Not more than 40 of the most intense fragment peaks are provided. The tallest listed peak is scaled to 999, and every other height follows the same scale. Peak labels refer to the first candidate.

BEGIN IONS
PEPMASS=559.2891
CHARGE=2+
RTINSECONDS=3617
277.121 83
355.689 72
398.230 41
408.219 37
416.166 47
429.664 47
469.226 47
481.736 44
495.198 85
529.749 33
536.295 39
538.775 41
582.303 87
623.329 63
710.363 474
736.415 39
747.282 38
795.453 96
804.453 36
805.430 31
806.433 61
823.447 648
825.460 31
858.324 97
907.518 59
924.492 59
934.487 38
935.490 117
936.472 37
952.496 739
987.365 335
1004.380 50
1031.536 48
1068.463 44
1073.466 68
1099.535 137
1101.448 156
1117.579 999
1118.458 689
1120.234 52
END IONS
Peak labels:
m/z 408.219: y(3)
m/z 536.295: y(4)
m/z 469.226: b(4)
m/z 582.303: b(5)
m/z 710.363: b(6)
m/z 355.689: b(6)^2
m/z 823.447: b(7)
m/z 952.496: b(8)
m/z 277.121: y(2)-18
m/z 805.430: b(7)-18
m/z 806.433: b(7)-17
m/z 934.487: b(8)-18
m/z 935.490: b(8)-17
m/z 795.453: a(7)
m/z 924.492: a(8)
m/z 1117.579: parent
m/z 623.329: internal PFHLQ
m/z 736.415: internal PFHLQL
Proposed sequence: SPFHLQLEF (high)
Theoretical neutral mass: 1116.5604 Da; Backbone bonds with an ion: 5 of 8; Measured neutral mass: 1116.564 Da; Stretches of unproven order: S1-H4

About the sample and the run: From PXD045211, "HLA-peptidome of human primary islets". The sample analysed here came from Homo sapiens. Experimental condition: material: pancreatic islets; clinical group: non-diabetic donor; treatment: none (untreated); extract: HLA class I-bound peptides (W6/32 immunoprecipitation). The experiment did not involve protease digestion of the sample. MS used: timsTOF SCP.